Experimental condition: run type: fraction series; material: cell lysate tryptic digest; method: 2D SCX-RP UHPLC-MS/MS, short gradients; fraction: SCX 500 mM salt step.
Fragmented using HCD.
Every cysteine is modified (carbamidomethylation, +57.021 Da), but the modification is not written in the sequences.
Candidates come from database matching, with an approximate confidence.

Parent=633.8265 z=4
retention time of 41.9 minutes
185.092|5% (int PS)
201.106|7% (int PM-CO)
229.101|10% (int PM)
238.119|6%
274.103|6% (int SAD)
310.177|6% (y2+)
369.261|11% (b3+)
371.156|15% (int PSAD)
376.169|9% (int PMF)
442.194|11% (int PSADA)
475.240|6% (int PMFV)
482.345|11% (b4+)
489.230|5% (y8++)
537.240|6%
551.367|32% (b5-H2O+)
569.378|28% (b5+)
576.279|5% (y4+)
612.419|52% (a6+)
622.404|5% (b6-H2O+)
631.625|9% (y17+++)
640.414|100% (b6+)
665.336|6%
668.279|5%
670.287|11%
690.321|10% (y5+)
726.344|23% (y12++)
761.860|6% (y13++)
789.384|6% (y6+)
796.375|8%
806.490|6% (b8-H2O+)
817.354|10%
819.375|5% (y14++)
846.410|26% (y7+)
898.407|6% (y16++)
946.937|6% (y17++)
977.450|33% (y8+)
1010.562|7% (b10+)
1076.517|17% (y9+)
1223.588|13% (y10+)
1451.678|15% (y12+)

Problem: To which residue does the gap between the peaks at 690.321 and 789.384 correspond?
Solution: Delta = 99.063; match: valine (V) (residue mass 99.068).

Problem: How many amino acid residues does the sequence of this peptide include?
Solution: 23 amino acid residues.

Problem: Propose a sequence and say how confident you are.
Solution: RVIISAPSADAPMFVMGVNHEKY
Reliability: almost certain
Could also be: none found

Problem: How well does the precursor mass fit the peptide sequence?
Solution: Calc. m/z 633.8239, error +4.1 ppm.